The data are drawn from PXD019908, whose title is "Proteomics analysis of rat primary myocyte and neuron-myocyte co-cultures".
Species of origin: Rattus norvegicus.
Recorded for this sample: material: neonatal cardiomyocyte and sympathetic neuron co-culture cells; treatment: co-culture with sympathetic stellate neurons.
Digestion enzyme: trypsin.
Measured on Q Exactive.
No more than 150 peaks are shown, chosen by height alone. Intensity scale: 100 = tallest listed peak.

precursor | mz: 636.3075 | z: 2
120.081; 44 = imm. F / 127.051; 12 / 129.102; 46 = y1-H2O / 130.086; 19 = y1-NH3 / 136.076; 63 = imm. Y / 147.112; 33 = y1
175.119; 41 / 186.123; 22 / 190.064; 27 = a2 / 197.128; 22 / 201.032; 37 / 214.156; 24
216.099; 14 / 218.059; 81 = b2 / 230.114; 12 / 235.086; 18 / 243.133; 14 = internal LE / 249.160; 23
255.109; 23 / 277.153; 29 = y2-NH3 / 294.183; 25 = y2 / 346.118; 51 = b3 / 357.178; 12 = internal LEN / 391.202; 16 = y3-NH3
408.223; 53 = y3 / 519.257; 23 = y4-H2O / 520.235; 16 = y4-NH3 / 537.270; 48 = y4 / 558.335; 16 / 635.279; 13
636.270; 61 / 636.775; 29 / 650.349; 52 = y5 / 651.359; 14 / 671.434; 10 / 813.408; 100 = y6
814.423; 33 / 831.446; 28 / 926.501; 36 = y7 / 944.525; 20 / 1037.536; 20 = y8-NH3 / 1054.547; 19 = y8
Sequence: GC(cam)QIYLENFK
Reliability: 0.99
Error: -0.9 ppm
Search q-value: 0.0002
Residues whose order the peaks leave open: G1-C2